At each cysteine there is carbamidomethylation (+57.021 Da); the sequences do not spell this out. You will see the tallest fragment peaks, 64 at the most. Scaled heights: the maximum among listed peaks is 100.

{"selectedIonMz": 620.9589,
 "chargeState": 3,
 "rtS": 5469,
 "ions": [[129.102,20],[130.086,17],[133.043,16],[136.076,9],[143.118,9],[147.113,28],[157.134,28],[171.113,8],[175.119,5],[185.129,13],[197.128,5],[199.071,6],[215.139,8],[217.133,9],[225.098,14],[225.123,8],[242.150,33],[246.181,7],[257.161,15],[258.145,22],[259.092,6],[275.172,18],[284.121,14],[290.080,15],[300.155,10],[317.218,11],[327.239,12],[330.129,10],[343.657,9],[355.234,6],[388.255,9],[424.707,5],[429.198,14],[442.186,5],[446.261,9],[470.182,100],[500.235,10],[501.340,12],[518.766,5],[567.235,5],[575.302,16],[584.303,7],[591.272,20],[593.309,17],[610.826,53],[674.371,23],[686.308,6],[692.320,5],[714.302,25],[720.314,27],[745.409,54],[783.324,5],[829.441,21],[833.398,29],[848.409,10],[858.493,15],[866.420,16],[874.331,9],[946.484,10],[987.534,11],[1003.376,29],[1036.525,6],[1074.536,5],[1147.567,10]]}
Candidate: HSMNPFCEIAVEEAVK
Match confidence: secure, 99%
Theoretical neutral mass: 1859.8546 Da; Error: +0.1 ppm; Explained intensity: 56%; Bonds covered: 13 of 15; From protein: Electron transfer flavoprotein subunit beta (A0A8C4DI77); Precursor neutral mass: 1859.855 Da; Residues whose order the peaks leave open: H1-S2, M3-N4
Ion assignments: y(1)-H2O+ 129.102, y(1)-NH3+ 130.086, immonium C(cam) 133.043, internal AV-CO 143.118, y(1)+ 147.113, internal IA-CO 157.134, internal AV 171.113, internal IA 185.129, b(2)+ 225.098, y(2)+ 246.181, internal EE 259.092, b(5)++ 284.121, internal CE 290.080, internal AVE 300.155, y(3)+ 317.218, internal EEA 330.129, internal AVEE 429.198, a(4)+ 442.186, y(4)+ 446.261, b(4)+ 470.182, b(5)+ 567.235, y(5)+ 575.302, y(6)+ 674.371, a(6)+ 686.308, b(6)+ 714.302, y(7)+ 745.409, y(8)+ 858.493, b(7)+ 874.331, y(9)+ 987.534, b(8)+ 1003.376, y(10)+ 1147.567

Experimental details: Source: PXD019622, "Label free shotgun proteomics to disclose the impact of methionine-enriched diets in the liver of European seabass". Source organism: Dicentrarchus labrax. European seabass juveniles were fed plant-based diets with four dietary methionine levels (0.77%, 1%, 1.36% and 1.66% w/w; 1% is the reference diet) for 85 days in triplicate tanks. Liver proteomes of three fish per tank (nine per diet) were compared by label-free shotgun proteomics to assess the hepatic response to methionine supplementation. The sample: material: liver; time: 85 days of feeding. The protease here was trypsin. Run on Q Exactive.